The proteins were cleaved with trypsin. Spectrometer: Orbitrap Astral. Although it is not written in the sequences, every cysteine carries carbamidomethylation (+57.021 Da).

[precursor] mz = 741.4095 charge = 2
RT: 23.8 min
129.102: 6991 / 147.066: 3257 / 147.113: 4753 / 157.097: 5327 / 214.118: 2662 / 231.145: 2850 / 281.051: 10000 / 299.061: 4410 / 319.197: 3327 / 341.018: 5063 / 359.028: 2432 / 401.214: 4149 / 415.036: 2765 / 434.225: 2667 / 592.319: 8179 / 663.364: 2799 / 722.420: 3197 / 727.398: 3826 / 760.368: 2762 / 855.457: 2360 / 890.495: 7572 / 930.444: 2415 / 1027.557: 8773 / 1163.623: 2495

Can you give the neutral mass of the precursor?
1480.804 Da, found by subtracting 1.00728 from the m/z and multiplying the difference by 2.

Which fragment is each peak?
| m/z | ion |
|---|---|
| 147.113 | y1 |
| 319.197 | y3 |
| 434.225 | y4 |
| 890.495 | y8 |
| 1027.557 | y9 |
| 663.364 | y12²⁺ |
| 157.097 | b2 |
| 214.118 | b3 |
| 592.319 | b6 |
| 1163.623 | b11 |
| 129.102 | a2 |

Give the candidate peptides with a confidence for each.
GVGQIHPIFVDTAK (secure, 99%)

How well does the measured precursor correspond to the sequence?
Calculated m/z: 741.4092; error: +0.4 ppm.